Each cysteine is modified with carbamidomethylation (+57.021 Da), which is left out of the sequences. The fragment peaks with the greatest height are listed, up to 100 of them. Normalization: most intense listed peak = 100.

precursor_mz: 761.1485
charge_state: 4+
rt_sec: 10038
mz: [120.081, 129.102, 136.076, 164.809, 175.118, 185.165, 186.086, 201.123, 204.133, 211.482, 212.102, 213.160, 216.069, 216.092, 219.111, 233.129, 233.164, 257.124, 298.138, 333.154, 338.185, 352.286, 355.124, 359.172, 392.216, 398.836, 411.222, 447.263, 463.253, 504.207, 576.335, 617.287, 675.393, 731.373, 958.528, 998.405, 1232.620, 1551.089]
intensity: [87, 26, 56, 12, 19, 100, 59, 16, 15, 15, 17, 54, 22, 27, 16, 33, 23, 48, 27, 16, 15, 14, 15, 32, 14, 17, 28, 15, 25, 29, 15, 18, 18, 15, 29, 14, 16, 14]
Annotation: y(2) +GK 204.13, y(4) +ST 392.22, y(5) +A 463.25, y(6) +L 576.34, y(7) +V 675.39, b(2) +IV 213.16, b(11) 1232.62, y(1)-H2O 129.10, a(2) 185.17, int ANA 257.12, int NAF 333.15, int PYQD 504.21, imm(F) 120.08, imm(Y) 136.08
Top hit: IVANAFLPYQDILDHVFGSHEVLASTGK
Est. probability: 90%
Modified residues: none
Precursor mass error: -0.3 ppm
Matched intensity: 50%
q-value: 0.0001
Protein: Ribosomal RNA small subunit methyltransferase C (rsmC, B4EWW4)
Position in protein: 301-328
Observed mass: 3040.565 Da
Residues the ladder does not order: I1-V2, A3-D11, I12-E21, S25-T26, G27-K28

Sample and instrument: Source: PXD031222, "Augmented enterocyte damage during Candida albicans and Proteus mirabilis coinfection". The study's record names Candida albicans and Proteus mirabilis HI4320. Conditions of this sample: strain: HI4320; medium: KBM cell culture medium; treatment: none (unconditioned medium); time: 5 h. Proteins were cut into peptides with trypsin. Measurements were performed with Q Exactive HF as the instrument.